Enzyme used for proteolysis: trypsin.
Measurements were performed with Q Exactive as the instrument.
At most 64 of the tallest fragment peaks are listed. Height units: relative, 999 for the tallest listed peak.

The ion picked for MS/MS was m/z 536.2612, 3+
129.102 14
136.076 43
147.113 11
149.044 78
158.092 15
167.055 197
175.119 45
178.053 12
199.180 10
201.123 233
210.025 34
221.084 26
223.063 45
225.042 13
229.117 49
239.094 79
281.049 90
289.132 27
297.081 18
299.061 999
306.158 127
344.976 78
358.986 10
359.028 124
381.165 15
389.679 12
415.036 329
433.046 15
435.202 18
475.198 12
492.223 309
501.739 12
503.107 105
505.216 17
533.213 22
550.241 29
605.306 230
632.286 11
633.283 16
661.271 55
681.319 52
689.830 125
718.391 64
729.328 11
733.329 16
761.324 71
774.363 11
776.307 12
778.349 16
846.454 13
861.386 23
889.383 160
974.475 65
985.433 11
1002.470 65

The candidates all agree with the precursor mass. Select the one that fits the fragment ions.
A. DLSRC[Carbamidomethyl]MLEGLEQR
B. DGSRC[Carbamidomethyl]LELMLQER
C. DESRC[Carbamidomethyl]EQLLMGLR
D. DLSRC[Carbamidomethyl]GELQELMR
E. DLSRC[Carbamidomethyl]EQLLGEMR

Best fit: E
Matched ions (b and y): 4 for A, 1 for B, 1 for C, 5 for D and 15 for E.

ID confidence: confident, 99%
Fragment assignments:
158.09 y1-NH3
175.12 y1
201.12 a2
229.12 b2
289.13 y2-NH3
306.16 y2
381.17 b6^2+
435.20 y3
475.20 y4-NH3
492.22 y4
501.74 b8^2+
533.21 internal-SRC[Carbamidomethyl]E
605.31 y5
632.29 b5
681.32 y11-NH3^2+
689.83 y11^2+
718.39 y6
733.33 a6
761.32 b6
846.45 y7
861.39 a7
889.38 b7
974.48 a8
985.43 b8-NH3
1002.47 b8